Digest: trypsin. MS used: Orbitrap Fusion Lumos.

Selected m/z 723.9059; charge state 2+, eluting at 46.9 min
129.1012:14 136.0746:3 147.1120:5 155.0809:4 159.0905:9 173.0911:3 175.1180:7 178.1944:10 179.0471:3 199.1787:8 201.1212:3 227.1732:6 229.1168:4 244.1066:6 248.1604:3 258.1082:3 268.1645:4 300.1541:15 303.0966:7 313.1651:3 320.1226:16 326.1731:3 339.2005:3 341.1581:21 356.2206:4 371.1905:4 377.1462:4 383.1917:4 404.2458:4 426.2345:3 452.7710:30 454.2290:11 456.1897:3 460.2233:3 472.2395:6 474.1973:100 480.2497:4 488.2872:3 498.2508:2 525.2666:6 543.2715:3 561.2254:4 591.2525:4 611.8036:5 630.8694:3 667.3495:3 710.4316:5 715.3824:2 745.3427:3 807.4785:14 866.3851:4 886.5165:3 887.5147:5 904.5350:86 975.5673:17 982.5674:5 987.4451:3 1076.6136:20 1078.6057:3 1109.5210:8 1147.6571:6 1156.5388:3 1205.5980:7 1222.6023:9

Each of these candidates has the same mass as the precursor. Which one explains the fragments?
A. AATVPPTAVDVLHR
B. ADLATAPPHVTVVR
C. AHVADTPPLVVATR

B, namely ADLATAPPHVTVVR. b and y ions matched to peaks: 1 for A, 15 for B and 1 for C.

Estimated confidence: 99%
Peaks accounted for: [(155.0809, "internal-AT-H2O"), (173.0911, "internal-AT"), (175.1180, "y1"), (201.1212, "internal-VT"), (229.1168, "internal-DL"), (300.1541, "b3"), (356.2206, "y3-NH3"), (371.1905, "b4"), (404.2458, "y7(2+)"), (452.7710, "y8(2+)"), (454.2290, "b5-H2O"), (472.2395, "b5"), (488.2872, "y9(2+)"), (525.2666, "b6-H2O"), (543.2715, "b6"), (630.8694, "y12(2+)"), (710.4316, "y6"), (715.3824, "p-NH3(2+)"), (807.4785, "y7"), (886.5165, "y8-H2O"), (887.5147, "y8-NH3"), (904.5350, "y8"), (975.5673, "y9"), (1076.6136, "y10"), (1147.6571, "y11")]